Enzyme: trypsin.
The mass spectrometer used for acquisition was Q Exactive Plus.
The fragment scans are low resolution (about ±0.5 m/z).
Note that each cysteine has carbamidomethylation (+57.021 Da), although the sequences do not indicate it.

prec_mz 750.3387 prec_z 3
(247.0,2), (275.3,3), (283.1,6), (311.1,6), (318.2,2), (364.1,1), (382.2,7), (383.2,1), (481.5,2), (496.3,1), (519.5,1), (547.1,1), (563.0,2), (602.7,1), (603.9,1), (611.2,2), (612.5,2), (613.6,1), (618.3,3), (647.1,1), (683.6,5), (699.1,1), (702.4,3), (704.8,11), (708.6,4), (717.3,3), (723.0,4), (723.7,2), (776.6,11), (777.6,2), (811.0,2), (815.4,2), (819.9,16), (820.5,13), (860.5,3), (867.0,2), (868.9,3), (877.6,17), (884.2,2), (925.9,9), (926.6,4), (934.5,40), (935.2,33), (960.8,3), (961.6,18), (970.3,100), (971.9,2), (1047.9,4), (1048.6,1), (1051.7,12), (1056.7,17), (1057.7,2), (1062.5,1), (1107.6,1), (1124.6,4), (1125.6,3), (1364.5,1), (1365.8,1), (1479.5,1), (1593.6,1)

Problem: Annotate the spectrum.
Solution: y2+ +KK at 275.3 | y7+ at 860.5 | y8+ +T at 961.6 | y9+ +Y at 1124.6 | y9++ at 563.0 | y11+ +LQ at 1365.8 | y11++ at 683.6 | y13++ +GE at 776.6 | y14++ +S at 819.9 | y15++ +D at 877.6 | y16++ +N at 934.5 | y17++ +A at 970.3 | y18++ +Y at 1051.7 | b2+ +M(+15.99)Y at 311.1 | b3+ +A at 382.2 | b5+ +ND at 611.2 | b8+ +SGE at 884.2 | y14-H2O++ at 811.0 | a2+ at 283.1 | y16-NH3++ or y16-H2O++ at 925.9 | b3+ isotope at 383.2

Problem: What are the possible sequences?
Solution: {"M(+15.99)YANDSGELQYTLNNEDKK": "99%"}

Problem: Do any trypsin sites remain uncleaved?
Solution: missed=1; after K18.

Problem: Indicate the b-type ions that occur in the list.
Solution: b2, b3, b5 and b8.

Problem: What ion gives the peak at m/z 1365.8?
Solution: Identity of m/z 1365.8: y11+ - the last 11 residues (LQYTLNNEDKK), charge 1+.

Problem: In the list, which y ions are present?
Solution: y2, y7, y8, y9, y11, y13, y14, y15, y16, y17 and y18.